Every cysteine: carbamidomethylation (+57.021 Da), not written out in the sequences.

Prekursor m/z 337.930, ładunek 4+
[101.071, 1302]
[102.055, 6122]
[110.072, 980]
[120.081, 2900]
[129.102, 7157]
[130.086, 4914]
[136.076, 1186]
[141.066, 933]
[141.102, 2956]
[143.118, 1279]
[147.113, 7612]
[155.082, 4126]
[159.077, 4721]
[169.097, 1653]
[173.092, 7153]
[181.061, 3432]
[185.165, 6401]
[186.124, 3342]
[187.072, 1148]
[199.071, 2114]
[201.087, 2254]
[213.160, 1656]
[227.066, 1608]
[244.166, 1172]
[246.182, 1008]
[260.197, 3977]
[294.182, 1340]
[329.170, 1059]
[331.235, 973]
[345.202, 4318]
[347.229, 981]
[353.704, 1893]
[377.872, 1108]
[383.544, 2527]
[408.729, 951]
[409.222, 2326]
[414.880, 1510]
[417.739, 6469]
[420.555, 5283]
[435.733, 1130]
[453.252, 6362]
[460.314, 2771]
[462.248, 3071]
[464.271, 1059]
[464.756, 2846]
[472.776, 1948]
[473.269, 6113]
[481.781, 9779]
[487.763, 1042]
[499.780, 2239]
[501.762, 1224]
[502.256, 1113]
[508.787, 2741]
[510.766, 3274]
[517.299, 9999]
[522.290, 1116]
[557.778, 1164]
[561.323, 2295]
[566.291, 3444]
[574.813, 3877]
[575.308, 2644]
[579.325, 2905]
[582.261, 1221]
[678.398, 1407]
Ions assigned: y1 +K = 147.113; y4 +FRE = 579.325; y5 +V = 678.398; y7²⁺ +QR = 481.781; y8²⁺ +A = 517.299; y8³⁺ = 345.202; y9²⁺ +D = 574.813; y9³⁺ = 383.544; b2 +AE = 201.087; y1-H2O = 129.102; y1-NH3 = 130.086; y7-H2O²⁺ = 472.776; y7-NH3²⁺ = 473.269; y8-NH3²⁺ = 508.787; a2 = 173.092; immonium Q = 101.071; immonium E = 102.055; immonium F = 120.081
Assignment: AEDAQRVFREK
Match probability: 0.99
Lower-ranked matches: -
Intensity explained: 45%
Protein: Protein XRP2 (RP2, O75695)
Protein positions: 274-284
Taxon: Homo sapiens
Precursor neutral mass: 1347.691 Da
Stretches of unproven order: A1-E2, Q5-R6, F8-E10

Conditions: The material is from Homo sapiens. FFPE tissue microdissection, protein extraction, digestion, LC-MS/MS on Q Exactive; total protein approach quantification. Conditions of this sample: material: colorectal tissue, microdissected cells (FFPE); clinical group: normal mucosa. The proteins underwent trypsin digestion. Peptide fragmentation: HCD.